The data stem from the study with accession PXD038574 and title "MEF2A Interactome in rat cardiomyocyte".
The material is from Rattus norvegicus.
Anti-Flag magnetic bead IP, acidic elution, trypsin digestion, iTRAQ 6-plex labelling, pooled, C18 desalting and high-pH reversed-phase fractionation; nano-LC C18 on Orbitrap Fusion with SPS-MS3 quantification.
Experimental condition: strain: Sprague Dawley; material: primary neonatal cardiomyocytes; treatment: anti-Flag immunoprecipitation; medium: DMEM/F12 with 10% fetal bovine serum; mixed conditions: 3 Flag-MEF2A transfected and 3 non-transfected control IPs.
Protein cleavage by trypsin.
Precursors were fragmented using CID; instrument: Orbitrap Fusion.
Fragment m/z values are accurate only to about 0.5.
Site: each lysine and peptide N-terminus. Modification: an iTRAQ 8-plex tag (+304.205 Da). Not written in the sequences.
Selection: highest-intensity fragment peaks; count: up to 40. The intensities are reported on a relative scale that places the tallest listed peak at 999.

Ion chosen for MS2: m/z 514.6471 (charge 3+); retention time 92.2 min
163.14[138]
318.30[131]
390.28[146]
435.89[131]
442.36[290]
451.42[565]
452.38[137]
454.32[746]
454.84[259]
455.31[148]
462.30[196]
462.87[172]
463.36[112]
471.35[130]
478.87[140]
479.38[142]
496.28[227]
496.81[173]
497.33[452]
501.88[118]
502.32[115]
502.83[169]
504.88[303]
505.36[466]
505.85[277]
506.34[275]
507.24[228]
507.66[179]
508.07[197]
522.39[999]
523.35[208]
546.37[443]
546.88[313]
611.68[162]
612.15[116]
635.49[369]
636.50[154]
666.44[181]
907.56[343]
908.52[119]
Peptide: TLM[Oxidation]LQIAK
Estimated probability: 0.98
Other contenders: nothing close
Mods: oxidation on M3 | Error: -18.0 ppm | Share of listed intensity explained: 50% | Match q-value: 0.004 | Organism: Rattus norvegicus | Observed mass: 1540.919 Da | Residues whose order the peaks leave open: T1-M3
Ion assignments: 451.42 y1+, 522.39 y2+, 635.49 y3+, 318.30 y3++, 666.44 b3+, 390.28 b4++, 907.56 b5+, 454.32 b5++, 546.37 b7++, 505.36 y2-NH3+, 501.88 b6-H2O++, 452.38 y1+ isotope, 523.35 y2+ isotope, 636.50 y3+ isotope, 908.52 b5+ isotope